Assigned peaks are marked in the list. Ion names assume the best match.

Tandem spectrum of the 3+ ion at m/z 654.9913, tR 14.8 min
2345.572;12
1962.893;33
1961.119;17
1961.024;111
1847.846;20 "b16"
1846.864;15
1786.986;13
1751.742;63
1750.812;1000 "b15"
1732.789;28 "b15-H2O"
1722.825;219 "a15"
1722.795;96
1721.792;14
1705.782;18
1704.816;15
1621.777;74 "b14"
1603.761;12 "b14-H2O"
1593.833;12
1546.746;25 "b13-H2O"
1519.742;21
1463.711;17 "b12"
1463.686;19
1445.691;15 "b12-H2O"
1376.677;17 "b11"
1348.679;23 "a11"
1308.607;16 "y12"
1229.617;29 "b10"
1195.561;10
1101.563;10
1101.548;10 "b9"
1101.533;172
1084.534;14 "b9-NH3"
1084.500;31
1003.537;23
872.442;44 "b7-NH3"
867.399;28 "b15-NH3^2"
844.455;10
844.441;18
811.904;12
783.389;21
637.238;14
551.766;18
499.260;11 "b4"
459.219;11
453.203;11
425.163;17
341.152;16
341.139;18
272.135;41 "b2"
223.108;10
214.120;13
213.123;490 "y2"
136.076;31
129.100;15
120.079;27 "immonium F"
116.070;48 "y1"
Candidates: {"RDLNRSFPDQFSTGEPP": "99%"}
Modified residues: none
Formula: C85H127N25O29
Calculated monoisotopic mass: 1961.9232 Da
Intensity explained: 70%
Protein: Carboxypeptidase D (CPD, O75976)
Order not fixed by the main ion series: R1-D2, L3-N4, S6-D9, T13-G14

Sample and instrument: The analysed material came from Homo sapiens. Experimental condition: run type: fraction series; strain: IHW09061; material: HLA-homozygous B lymphoblastoid cells; medium: RPMI with 15% fetal bovine serum and sodium pyruvate; extract: HLA-DQ-bound peptides (SPVL3 antibody affinity eluate); fraction: RP-HPLC fraction 21. No protease was added before measurement. Instrument used: TripleTOF 5600.